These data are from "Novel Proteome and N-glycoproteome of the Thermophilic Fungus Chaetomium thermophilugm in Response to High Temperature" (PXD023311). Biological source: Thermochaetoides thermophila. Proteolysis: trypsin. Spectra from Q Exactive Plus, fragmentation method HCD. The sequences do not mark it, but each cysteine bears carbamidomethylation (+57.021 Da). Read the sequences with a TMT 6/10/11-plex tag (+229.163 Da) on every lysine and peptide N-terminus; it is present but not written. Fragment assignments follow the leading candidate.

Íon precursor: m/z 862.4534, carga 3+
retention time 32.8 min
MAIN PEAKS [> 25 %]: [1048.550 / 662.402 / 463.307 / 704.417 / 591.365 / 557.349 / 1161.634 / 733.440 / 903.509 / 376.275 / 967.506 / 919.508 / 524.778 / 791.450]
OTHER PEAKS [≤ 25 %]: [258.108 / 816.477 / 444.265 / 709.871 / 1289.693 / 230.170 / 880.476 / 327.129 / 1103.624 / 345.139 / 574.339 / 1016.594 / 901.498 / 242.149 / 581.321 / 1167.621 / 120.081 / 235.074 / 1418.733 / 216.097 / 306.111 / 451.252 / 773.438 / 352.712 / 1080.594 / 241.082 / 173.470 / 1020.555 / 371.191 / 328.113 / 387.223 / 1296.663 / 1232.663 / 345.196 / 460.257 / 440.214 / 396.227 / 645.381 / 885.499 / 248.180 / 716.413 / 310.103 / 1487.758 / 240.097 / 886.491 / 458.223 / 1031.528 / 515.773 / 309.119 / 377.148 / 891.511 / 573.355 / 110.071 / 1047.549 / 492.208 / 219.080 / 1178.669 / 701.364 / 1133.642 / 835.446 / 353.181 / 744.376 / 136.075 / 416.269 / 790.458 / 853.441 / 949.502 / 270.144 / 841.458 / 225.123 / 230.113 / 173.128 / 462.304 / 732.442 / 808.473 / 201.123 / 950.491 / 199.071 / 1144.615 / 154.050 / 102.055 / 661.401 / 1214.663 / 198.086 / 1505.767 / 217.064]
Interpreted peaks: y1 (376.275), y2 (463.307), y3 (591.365), y4 (662.402), y5 (733.440), y6 (880.476), y7 (967.506), y8 (1080.594), y9 (1167.621), y10 (1296.663), b1 (345.196), b2 (444.265), b3 (557.349), b4 (704.417), b5 (791.450), b6 (919.508), b7 (1048.550), b8 (1161.634), b9 (1289.693), b10 (1418.733), b11 (1505.767), y3-H2O (573.355), y3-NH3 (574.339), y4-NH3 (645.381), y5-NH3 (716.413), y6-CH4SO (816.477), y7-CH4SO (903.509), y7-H2O (949.502), y8-CH4SO (1016.594), y9-CH4SO (1103.624), y10-CH4SO (1232.663), b5-H2O (773.438), b6-H2O (901.498), b7-NH3 (1031.528), b8-NH3 (1144.615), b11-H2O (1487.758), a2 (416.269), a6 (891.511), a7 (1020.555), a8 (1133.642), int(SL-CO) (173.128), int(SQ-H2O) (198.086), int(SL) (201.123), int(SQ) (216.097), int(SM[+15.9949]-H2O) (217.064), int(M[+15.9949]A) (219.080), int(QE-CO) (230.113), int(SM[+15.9949]) (235.074), int(QE-H2O) (240.097), int(LQ) (242.149), int(QE) (258.108), int(SM[+15.9949]A) (306.111), int(SQE-H2O) (327.129), int(SQE) (345.139), int(QEL-H2O) (353.181), int(QEL) (371.191), int(SM[+15.9949]AA) (377.148), int(SQEL) (458.223), int(FSQE) (492.208), Imm-E (102.055), Imm-F (120.081), intact tag (230.170)
Match: DVIFSQELQESLSM[+15.9949]AAQSK
Certainty: high
Modified residues: oxidation on M14
Theoretical neutral mass: 2584.3460 Da
Share of listed intensity explained: 84%
Source protein: Prohibitin-like protein (CTHT_0006590, G0RYG3)
Protein positions: 226-244
Organism: Chaetomium thermophilum
Observed mass: 2584.338 Da
Residues the ladder does not order: none